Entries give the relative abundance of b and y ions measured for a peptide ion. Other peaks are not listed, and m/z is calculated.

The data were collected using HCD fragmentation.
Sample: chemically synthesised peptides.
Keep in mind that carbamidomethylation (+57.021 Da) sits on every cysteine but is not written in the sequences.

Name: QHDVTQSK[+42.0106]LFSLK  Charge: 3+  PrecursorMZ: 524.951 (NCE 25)
147.113 = 19 [y1]
260.197 = 8 [y2]
266.125 = 3 [b2]
291.138 = 9 [b5++]
304.194 = 12 [y5++]
347.229 = 30 [y3]
355.167 = 7 [b6++]
381.152 = 3 [b3]
389.247 = 15 [y6++]
432.763 = 27 [y7++]
480.220 = 22 [b4]
483.736 = 13 [b8++]
494.297 = 70 [y4]
496.792 = 15 [y8++]
540.278 = 11 [b9++]
547.316 = 4 [y9++]
581.268 = 20 [b5]
607.381 = 97 [y5]
654.364 = 12 [y11++]
709.326 = 18 [b6]
777.487 = 38 [y6]
796.358 = 11 [b7]
864.519 = 100 [y7]
966.464 = 9 [b8]
992.578 = 4 [y8]

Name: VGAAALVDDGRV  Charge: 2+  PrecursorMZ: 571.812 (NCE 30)
118.086 = 6 [y1]
157.097 = 33 [b2]
228.134 = 62 [b3]
299.171 = 28 [b4]
370.208 = 28 [b5]
387.211 = 4 [y7++]
422.730 = 3 [y8++]
458.248 = 3 [y9++]
483.293 = 7 [b6]
513.272 = 7 [b11++]
660.331 = 99 [y6]
773.415 = 100 [y7]
844.452 = 100 [y8]
915.489 = 45 [y9]
986.527 = 13 [y10]
1025.537 = 6 [b11]
1043.548 = 29 [y11]

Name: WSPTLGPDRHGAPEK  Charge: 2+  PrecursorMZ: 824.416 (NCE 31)
147.113 = 5 [y1]
274.119 = 3 [b2]
276.155 = 3 [y2]
373.208 = 31 [y3]
444.245 = 4 [y4]
472.219 = 2 [b4]
501.267 = 5 [y5]
532.268 = 3 [y10++]
585.303 = 2 [b5]
588.810 = 4 [y11++]
638.326 = 6 [y6]
639.333 = 2 [y12++]
642.325 = 2 [b6]
686.841 = 2 [b13++]
687.860 = 100 [y13++]
731.376 = 22 [y14++]
751.363 = 6 [b14++]
794.427 = 8 [y7]
1006.506 = 12 [y9]
1010.505 = 2 [b9]
1063.528 = 29 [y10]
1147.564 = 3 [b10]
1176.612 = 7 [y11]
1204.586 = 3 [b11]
1275.623 = 19 [b12]
1277.660 = 4 [y12]
1374.712 = 10 [y13]

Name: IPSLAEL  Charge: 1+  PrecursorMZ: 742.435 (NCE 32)
132.102 = 2 [y1]
211.144 = 29 [b2]
261.145 = 6 [y2]
298.176 = 100 [b3]
411.260 = 23 [b4]
445.266 = 4 [y4]
482.297 = 39 [b5]
611.340 = 40 [b6]
629.350 = 67 [y6]

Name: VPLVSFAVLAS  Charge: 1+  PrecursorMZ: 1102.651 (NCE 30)
197.128 = 9 [b2]
290.171 = 2 [y3]
310.213 = 69 [b3]
409.281 = 23 [b4]
496.313 = 14 [b5]
643.381 = 14 [b6]
714.419 = 100 [b7]
813.487 = 42 [b8]
926.571 = 10 [b9]
997.608 = 3 [b10]

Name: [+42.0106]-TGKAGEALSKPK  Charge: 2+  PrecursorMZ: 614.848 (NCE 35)
147.113 = 17 [y1]
201.087 = 3 [b2]
244.166 = 100 [y2]
329.182 = 5 [b3]
372.261 = 11 [y3]
400.219 = 24 [b4]
415.243 = 2 [y8++]
457.241 = 6 [b5]
459.293 = 11 [y4]
514.809 = 7 [y10++]
541.796 = 1 [b11++]
543.319 = 12 [y11++]
572.377 = 6 [y5]
586.283 = 4 [b6]
643.414 = 12 [y6]
770.404 = 3 [b8]
772.456 = 4 [y7]
829.478 = 28 [y8]
857.436 = 2 [b9]
900.515 = 35 [y9]
985.531 = 7 [b10]
1028.610 = 1 [y10]
1085.631 = 2 [y11]

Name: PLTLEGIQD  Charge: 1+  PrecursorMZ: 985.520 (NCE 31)
211.144 = 37 [b2]
262.103 = 35 [y2]
312.192 = 100 [b3]
425.276 = 30 [b4]
554.318 = 53 [b5]
561.251 = 10 [y5]
611.340 = 71 [b6]
674.336 = 6 [y6]
724.424 = 32 [b7]
775.383 = 5 [y7]
852.483 = 7 [b8]

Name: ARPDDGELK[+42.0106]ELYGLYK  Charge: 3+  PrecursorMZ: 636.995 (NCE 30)
147.113 = 19 [y1]
228.146 = 11 [b2]
306.640 = 2 [b6++]
310.176 = 44 [y2]
322.176 = 3 [y5++]
371.162 = 6 [b7++]
378.718 = 2 [y6++]
423.260 = 7 [y3]
427.704 = 2 [b8++]
440.225 = 8 [b4]
480.282 = 42 [y4]
512.757 = 29 [b9++]
528.292 = 18 [y8++]
555.252 = 22 [b5]
577.278 = 16 [b10++]
584.834 = 9 [y9++]
612.274 = 18 [b6]
633.820 = 6 [b11++]
643.345 = 59 [y5]
715.352 = 2 [b12++]
741.316 = 100 [b7]
743.862 = 3 [b13++]
756.429 = 49 [y6]
800.404 = 2 [b14++]
841.420 = 2 [y14++]
854.400 = 44 [b8]
885.472 = 91 [y7]
1024.506 = 12 [b9]
1055.577 = 33 [y8]
1153.548 = 15 [b10]
1168.661 = 5 [y9]
1266.632 = 2 [b11]

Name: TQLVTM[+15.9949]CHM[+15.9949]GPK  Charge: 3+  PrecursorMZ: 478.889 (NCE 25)
147.113 = 2 [y1]
230.114 = 38 [b2]
301.187 = 2 [y3]
343.198 = 5 [b3]
446.677 = 3 [y7++]
448.222 = 2 [y4]
497.201 = 30 [y8++]
546.735 = 34 [y9++]
585.281 = 3 [y5]
603.277 = 100 [y10++]
667.307 = 5 [y11++]
745.312 = 3 [y6]
993.395 = 7 [y8]

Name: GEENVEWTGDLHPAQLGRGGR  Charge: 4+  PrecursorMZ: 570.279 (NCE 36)
175.119 = 4 [y1]
187.071 = 24 [b2]
289.162 = 3 [y3]
316.114 = 4 [b3]
350.197 = 6 [y10+++]
372.217 = 1 [y7++]
387.892 = 3 [y11+++]
407.736 = 3 [y8++]
426.234 = 1 [y12+++]
430.157 = 3 [b4]
445.241 = 6 [y13+++]
456.262 = 100 [y9++]
478.924 = 15 [y14+++]
502.284 = 2 [y5]
524.792 = 27 [y10++]
529.225 = 3 [b5]
540.950 = 3 [y15+++]
581.334 = 46 [y11++]
583.964 = 1 [y16+++]
638.847 = 7 [y12++]
667.358 = 44 [y13++]
717.882 = 60 [y14++]
743.427 = 1 [y7]
810.921 = 23 [y15++]
814.464 = 1 [y8]
875.443 = 15 [y16++]
911.517 = 13 [y9]
924.977 = 2 [y17++]

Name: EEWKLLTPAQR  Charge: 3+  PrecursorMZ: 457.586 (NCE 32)
175.119 = 10 [y1]
236.137 = 38 [y4++]
259.092 = 3 [b2]
286.661 = 2 [y5++]
303.178 = 8 [y2]
374.215 = 27 [y3]
445.172 = 1 [b3]
471.267 = 100 [y4]
572.315 = 13 [y5]
685.399 = 6 [y6]
686.351 = 3 [b5]
798.483 = 7 [y7]

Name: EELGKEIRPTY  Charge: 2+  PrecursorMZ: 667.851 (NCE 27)
182.081 = 3 [y1]
259.092 = 56 [b2]
283.129 = 3 [y2]
372.177 = 9 [b3]
380.182 = 22 [y3]
429.198 = 4 [b4]
453.756 = 13 [y7++]
478.264 = 4 [b8++]
482.267 = 30 [y8++]
536.283 = 27 [y4]
538.809 = 100 [y9++]
557.293 = 3 [b5]
577.314 = 16 [b10++]
603.330 = 21 [y10++]
649.367 = 50 [y5]
686.336 = 11 [b6]
778.409 = 87 [y6]
799.420 = 5 [b7]
906.504 = 27 [y7]
955.521 = 17 [b8]
963.526 = 90 [y8]
1076.610 = 31 [y9]